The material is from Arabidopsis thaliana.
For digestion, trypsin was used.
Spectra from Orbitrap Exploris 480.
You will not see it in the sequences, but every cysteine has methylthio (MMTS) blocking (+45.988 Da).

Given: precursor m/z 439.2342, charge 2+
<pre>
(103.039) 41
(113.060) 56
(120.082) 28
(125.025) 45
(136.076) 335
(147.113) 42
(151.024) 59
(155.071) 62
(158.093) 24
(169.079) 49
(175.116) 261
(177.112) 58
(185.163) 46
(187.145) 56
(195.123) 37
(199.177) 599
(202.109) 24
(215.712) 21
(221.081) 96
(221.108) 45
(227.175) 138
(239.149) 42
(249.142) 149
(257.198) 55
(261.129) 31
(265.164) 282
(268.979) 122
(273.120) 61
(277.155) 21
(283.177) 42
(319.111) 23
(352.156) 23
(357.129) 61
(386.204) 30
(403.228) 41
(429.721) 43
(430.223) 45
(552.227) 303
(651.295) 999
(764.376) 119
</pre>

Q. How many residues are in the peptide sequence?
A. Number of residues: 7.

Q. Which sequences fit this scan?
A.
  LIVCIDR, 99%

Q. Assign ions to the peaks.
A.
- 158.09: y1-NH3
- 175.12: y1
- 199.18: a2
- 227.18: b2
- 273.12: y2-NH3
- 386.20: y3-NH3
- 403.23: y3
- 552.23: y4
- 651.30: y5
- 764.38: y6

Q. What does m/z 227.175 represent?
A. Peak at m/z 227.175, assigned b2: the first 2 residues (LI), charge 1+.

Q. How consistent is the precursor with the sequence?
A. Taking 439.2353 as the calculated m/z, the error equals -2.6 ppm.

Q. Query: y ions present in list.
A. y1, y3, y4, y5 and y6.